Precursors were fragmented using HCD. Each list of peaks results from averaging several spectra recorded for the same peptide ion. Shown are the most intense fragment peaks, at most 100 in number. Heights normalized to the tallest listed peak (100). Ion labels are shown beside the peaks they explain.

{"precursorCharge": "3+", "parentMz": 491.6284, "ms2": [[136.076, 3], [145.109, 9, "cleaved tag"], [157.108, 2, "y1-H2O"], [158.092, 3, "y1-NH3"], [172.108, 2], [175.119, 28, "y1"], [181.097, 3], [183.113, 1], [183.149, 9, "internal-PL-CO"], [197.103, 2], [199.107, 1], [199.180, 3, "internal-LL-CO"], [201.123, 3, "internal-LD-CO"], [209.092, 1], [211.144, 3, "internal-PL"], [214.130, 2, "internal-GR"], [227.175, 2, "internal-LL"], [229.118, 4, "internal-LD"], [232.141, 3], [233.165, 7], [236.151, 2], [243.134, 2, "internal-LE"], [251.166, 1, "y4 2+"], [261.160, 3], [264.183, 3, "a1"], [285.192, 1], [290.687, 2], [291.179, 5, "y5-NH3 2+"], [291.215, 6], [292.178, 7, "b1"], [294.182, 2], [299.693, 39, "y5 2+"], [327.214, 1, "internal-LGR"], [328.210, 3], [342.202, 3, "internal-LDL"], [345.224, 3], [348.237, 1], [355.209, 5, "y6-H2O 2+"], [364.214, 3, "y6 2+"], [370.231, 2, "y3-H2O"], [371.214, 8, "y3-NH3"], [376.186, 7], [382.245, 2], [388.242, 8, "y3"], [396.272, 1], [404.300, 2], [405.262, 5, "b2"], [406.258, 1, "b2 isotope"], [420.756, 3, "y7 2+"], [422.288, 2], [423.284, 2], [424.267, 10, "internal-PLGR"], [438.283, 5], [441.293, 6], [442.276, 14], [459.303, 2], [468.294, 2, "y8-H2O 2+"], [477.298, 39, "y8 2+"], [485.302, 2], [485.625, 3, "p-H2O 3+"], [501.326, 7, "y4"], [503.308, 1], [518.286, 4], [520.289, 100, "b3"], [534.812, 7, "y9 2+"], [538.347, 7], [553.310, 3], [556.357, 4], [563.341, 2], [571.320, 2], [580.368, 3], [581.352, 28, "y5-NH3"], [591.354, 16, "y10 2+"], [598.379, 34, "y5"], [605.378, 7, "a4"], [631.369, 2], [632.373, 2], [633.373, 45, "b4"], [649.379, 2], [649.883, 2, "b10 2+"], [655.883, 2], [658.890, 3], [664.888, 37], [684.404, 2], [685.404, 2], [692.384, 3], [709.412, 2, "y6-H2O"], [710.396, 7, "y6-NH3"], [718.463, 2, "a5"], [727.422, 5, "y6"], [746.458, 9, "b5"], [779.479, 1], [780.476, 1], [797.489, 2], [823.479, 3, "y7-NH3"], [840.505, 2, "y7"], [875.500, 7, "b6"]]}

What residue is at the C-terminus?
R (arginine).

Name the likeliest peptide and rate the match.
* [iTRAQ4plex]-FLDLLEPLGRR: 99%

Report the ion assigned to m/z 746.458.
The ion at m/z 746.458 is b5, corresponding to the first 5 residues (FLDLL), charge 1+.